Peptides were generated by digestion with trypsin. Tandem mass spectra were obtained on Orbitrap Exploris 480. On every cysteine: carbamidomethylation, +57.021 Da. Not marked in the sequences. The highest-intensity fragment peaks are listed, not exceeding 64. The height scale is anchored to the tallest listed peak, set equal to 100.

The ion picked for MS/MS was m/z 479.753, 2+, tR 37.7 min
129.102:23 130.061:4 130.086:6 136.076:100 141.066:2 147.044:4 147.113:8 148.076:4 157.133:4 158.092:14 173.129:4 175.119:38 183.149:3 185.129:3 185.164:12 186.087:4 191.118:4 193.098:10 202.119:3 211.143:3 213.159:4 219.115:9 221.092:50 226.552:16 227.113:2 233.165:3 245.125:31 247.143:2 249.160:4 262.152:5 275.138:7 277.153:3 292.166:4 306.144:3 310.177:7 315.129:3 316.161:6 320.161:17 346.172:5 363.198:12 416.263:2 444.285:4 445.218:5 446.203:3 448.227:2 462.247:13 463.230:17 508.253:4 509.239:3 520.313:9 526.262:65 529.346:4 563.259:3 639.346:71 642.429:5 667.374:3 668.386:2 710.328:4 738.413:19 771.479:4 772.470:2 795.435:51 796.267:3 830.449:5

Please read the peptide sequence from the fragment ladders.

The precursor appears at m/z 479.753 with charge 2+; its neutral mass is 957.491 Da.

y series, C-terminal end first, starting from the mass of water plus a proton (19.018):
y1 175.119: +156.101 = R
y2 262.152: +87.033 = S
y3 363.198: +101.046 = T
y4 526.262: +163.064 = Y
y5 639.346: +113.084 = L/I
y6 738.413: +99.067 = V
y7 795.435: +57.022 = G
Gap between the last y ion and the whole peptide (MH+): 163.06 = Y

b series (read from the N-terminus; start 1.007, a proton):
b2 221.092: +220.085 = a mass that would fit G + Y
b3 320.161: +99.069 = V

So the match is YGVIYTSR, and its mass works out to 957.492 Da. The masses do not tell L from I, so that choice is not read from the ladders.

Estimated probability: 0.99
Fragment assignments: imm Y (136.08); y1-NH3 (158.09); y1 (175.12); int VI-CO (185.16); a2 (193.10); int VI (213.16); b2 (221.09); y2-NH3 (245.13); int IY-CO (249.16); y2 (262.15); int IY (277.15); a3 (292.17); b3 (320.16); y3-NH3 (346.17); y3 (363.20); y4-H2O (508.25); y4-NH3 (509.24); y4 (526.26); y5 (639.35); y6 (738.41); y7 (795.44)